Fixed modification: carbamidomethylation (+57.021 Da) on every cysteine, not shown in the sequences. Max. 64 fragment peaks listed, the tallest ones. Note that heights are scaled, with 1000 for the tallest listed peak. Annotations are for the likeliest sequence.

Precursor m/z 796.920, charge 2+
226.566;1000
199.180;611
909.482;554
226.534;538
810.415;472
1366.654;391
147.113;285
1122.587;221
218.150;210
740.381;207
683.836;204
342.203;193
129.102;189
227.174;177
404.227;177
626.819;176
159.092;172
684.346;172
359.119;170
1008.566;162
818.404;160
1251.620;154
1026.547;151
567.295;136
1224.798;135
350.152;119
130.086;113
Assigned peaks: y1 (147.11), y2 (218.15), y3 (404.23), y4 (567.30), y6 (810.42), y7 (909.48), y8 (1008.57), y9 (1122.59), y10 (1251.62), y11 (1366.65), y11^2+ (683.84), y12^2+ (740.38), b2 (227.17), b3 (342.20), b6 (684.35), b9 (1026.55), y1-H2O (129.10), y1-NH3 (130.09), a2 (199.18), internal YW (350.15), internal DEN (359.12), imm W (159.09)
Call: ILDENVVKDYWAK, confident, 99%
Intensity explained: 72%
Cleavages seen: 11 of 12
Species: Fervidobacterium pennivorans
Neutral mass: 1591.825 Da
Order not fixed by the main ion series: K8-D9

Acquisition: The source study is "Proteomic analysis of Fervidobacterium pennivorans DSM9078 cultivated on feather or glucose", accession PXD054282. The specimen is from Fervidobacterium pennivorans DSM 9078. The sample: strain: DSM 9078; genome: CP003260. The protease used was trypsin. Data were collected on Orbitrap Exploris 480.